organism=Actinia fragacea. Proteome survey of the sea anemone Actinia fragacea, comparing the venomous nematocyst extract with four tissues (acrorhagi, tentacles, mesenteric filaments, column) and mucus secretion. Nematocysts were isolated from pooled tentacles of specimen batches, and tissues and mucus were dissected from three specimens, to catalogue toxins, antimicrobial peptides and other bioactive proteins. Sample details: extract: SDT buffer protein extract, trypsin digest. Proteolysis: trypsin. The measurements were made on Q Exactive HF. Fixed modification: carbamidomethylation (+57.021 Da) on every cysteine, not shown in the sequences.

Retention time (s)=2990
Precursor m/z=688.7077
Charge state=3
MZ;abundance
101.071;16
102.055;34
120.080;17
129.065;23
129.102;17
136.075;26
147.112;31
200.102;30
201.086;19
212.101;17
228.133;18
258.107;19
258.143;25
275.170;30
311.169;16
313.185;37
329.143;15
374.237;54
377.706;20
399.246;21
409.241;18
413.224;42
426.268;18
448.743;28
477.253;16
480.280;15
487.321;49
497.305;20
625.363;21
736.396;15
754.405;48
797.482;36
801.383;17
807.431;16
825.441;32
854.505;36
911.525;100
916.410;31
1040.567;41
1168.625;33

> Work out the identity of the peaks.
911.525 y9 | 374.237 y3 | 487.321 y4 | 754.405 b8 | 1040.567 y10 | 313.185 b3 | 854.505 y8 | 797.482 y7 | 102.055 Imm-E | 1168.625 y12 | 825.441 b9 | 147.112 y1 | 275.170 y2 | 200.102 b2 | 258.143 y2-NH3 | 129.065 internal AG | 625.363 b7 | 399.246 y7++ | 497.305 b5 | 201.086 internal AE | 258.107 internal GAE | 409.241 b4-NH3 | 426.268 b4 | 228.133 internal VQ | 129.102 y1-H2O | 212.101 internal PN | 807.431 b9-H2O | 101.071 a1 | 311.169 internal PNV | 480.280 b5-NH3 | 329.143 internal AGAE | 736.396 b8-H2O

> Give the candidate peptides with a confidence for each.
QALLAGAEAAGAEGGPNVIVQK
Confidence: very strong

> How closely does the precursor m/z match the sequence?
The error is +0.1 ppm, given a calculated m/z of 688.7076.

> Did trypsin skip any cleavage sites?
No site was missed.

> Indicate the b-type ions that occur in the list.
b2, b3, b4, b5, b7, b8 and b9.